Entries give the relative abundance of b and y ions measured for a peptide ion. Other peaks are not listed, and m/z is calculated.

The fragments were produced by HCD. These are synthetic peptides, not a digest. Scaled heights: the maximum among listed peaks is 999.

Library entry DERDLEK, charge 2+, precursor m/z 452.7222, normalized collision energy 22
147.113, 287 y1
276.155, 33 y2
330.687, 71 y5²⁺
389.239, 198 y3
395.209, 999 y6²⁺
516.205, 236 b4
629.289, 143 b5
758.332, 595 b6

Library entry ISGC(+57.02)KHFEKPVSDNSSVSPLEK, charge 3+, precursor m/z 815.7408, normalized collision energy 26
147.113, 257 y1
258.145, 207 b3
276.155, 476 y2
418.175, 231 b4
486.292, 524 y4
544.271, 535 b9²⁺
546.270, 348 b5
573.324, 347 y5
642.332, 512 b11²⁺
679.844, 695 y13²⁺
685.848, 316 b12²⁺
743.361, 370 b13²⁺
759.425, 285 y7
800.383, 350 b14²⁺
846.457, 362 y8
950.476, 772 y17²⁺
959.440, 337 b8
960.500, 243 y9
980.465, 770 b18²⁺
1014.523, 335 y18²⁺
1075.527, 246 y10
1085.533, 337 b20²⁺
1087.535, 462 b9
1162.559, 999 y11
1358.680, 384 y13

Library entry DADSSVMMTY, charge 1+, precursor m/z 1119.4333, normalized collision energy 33
182.081, 219 y1
187.071, 634 b2
283.129, 557 y2
302.098, 999 b3
476.162, 387 b5
575.231, 509 b6
706.271, 230 b7

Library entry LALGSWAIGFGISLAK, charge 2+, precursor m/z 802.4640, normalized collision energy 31
185.128, 439 b2
218.150, 62 y2
418.266, 233 y4
588.372, 222 y6
628.345, 64 b6
699.382, 99 b7
735.440, 81 y7
792.461, 999 y8
905.545, 471 y9
976.583, 568 y10
1162.662, 313 y11
1249.694, 204 y12
1306.715, 366 y13

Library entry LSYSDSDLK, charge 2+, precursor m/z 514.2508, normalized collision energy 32
147.113, 166 y1
201.123, 544 b2
260.197, 266 y2
364.187, 9 b3
375.224, 87 y3
414.193, 108 y7²⁺
451.219, 8 b4
462.256, 245 y4
566.246, 8 b5
577.283, 256 y5
653.278, 28 b6
664.315, 782 y6
768.305, 28 b7
827.378, 999 y7
914.410, 965 y8

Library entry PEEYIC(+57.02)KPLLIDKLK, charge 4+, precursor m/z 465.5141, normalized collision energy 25
147.113, 168 y1
194.650, 57 y3²⁺
227.103, 117 b2
252.163, 73 y4²⁺
260.197, 186 y2
308.705, 257 y5²⁺
356.145, 175 b3
365.247, 38 y6²⁺
388.292, 99 y3
470.315, 312 y8²⁺
503.319, 999 y4
509.239, 117 b8²⁺
519.209, 396 b4
534.363, 100 y9²⁺
565.781, 518 b9²⁺
614.378, 337 y10²⁺
616.403, 585 y5
622.323, 254 b10²⁺
632.293, 360 b5
670.920, 84 y11²⁺
729.487, 70 y6
736.379, 81 b12²⁺
752.452, 82 y12²⁺
792.323, 260 b6
939.624, 78 y8

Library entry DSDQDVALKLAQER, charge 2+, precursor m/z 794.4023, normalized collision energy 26
175.119, 152 y1
203.066, 18 b2
304.162, 50 y2
318.093, 52 b3
432.220, 160 y3
446.152, 103 b4
503.257, 405 y4
514.317, 256 y9²⁺
561.179, 399 b5
571.830, 140 y10²⁺
616.341, 604 y5
635.859, 765 y11²⁺
660.247, 252 b6
693.373, 324 y12²⁺
731.284, 254 b7
736.889, 892 y13²⁺
744.436, 622 y6
844.368, 221 b8
857.520, 551 y7
928.557, 999 y8
972.463, 17 b9
1027.626, 377 y9
1085.547, 196 b10
1142.653, 272 y10
1156.584, 65 b11
1413.686, 17 b13

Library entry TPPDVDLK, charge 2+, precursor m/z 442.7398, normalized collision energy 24
147.113, 33 y1
199.108, 254 b2
260.197, 276 y2
296.160, 6 b3
343.690, 113 y6²⁺
375.224, 14 y3
392.216, 565 y7²⁺
411.187, 7 b4
474.292, 46 y4
510.256, 5 b5
589.319, 33 y5
625.283, 87 b6
686.372, 999 y6
738.367, 7 b7
783.425, 46 y7

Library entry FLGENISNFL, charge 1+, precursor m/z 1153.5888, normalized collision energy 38
261.160, 999 b2
279.170, 221 y2
318.181, 528 b3
447.224, 363 b4
561.267, 296 b5
674.351, 95 b6

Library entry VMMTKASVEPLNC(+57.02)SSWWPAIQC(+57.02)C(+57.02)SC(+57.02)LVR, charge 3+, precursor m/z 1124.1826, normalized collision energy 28
175.119, 238 y1
231.116, 114 b2
274.187, 57 y2
362.157, 51 b3
387.271, 84 y3
634.334, 88 y5
662.336, 51 b6
682.318, 352 y11²⁺
731.349, 77 b13²⁺
749.368, 75 b7
775.357, 143 y12²⁺
794.365, 92 y6
848.437, 84 b8
954.395, 139 y7
977.479, 114 b9
1082.454, 370 y8
1187.616, 68 b11
1195.538, 140 y9
1197.534, 115 y19²⁺
1266.575, 140 y10
1363.628, 999 y11
1461.690, 62 b13
1549.707, 104 y12